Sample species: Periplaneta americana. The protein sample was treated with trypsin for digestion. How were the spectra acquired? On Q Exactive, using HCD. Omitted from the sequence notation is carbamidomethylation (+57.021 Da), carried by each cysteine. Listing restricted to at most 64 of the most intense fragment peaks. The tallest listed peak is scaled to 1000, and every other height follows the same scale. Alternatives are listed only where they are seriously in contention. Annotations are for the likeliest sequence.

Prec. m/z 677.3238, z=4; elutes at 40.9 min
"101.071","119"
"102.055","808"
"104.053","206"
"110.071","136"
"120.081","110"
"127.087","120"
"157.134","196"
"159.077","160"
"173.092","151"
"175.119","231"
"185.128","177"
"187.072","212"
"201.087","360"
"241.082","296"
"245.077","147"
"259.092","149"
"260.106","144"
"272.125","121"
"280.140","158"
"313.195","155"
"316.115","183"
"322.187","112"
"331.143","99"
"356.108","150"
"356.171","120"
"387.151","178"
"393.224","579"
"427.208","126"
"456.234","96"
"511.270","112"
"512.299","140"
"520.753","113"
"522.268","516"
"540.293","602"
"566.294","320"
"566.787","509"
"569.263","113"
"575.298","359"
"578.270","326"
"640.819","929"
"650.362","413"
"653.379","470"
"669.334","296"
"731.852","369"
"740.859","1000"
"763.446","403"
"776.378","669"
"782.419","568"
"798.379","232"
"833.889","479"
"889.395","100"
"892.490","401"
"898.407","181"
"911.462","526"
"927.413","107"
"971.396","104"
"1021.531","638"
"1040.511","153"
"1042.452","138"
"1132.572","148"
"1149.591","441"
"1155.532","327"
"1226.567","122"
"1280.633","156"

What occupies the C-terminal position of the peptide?
Arginine, written R.

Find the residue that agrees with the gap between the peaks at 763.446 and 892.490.
Difference 129.044, in line with glutamate (E) (residue mass 129.043).

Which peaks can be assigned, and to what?
mz,ion
740.859,y12 2+
640.819,y10 2+
102.055,immonium E
776.378,y13 2+
1021.531,y8
540.293,b5
393.224,b4
782.419,b7
911.462,b8
522.268,y4
566.787,y9-NH3 2+
833.889,y14 2+
653.379,b6
1149.591,y9
650.362,y5
763.446,y6
892.490,y7
731.852,y12-H2O 2+
201.087,internal-AE
575.298,y9 2+
1155.532,b10
578.270,b10 2+
566.294,y9-H2O 2+
241.082,internal-EE-H2O
175.119,y1
187.072,internal-DA
104.053,immonium M
157.134,a2
316.115,internal-EDA
898.407,y15 2+
387.151,internal-QEE
185.128,b2
159.077,internal-DA-CO
280.140,internal-AAH
1280.633,y10
1040.511,b9
173.092,internal-AE-CO
259.092,internal-EE
1132.572,y9-NH3
245.077,internal-ED
260.106,internal-MQ
512.299,a5
110.071,immonium H
427.208,internal-AAHF
1226.567,b11
272.125,internal-AEA
356.171,internal-AHF
101.071,immonium Q
569.263,b10-H2O 2+
520.753,b9 2+
322.187,y2
511.270,y8 2+
120.081,immonium F
331.143,internal-AMQ
456.234,b8 2+

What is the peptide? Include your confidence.
IAAHFLEEEDAEAMQEELKEAFR
Conf.: 0.99

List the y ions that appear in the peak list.
y1, y2, y4, y5, y6, y7, y8, y9, y10, y12, y13, y14 and y15.

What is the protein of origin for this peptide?
Putative Per a 6 isoallergen (A0A2P0XIY8), residues 70 to 92 (not unique: other genes encoding it, 1).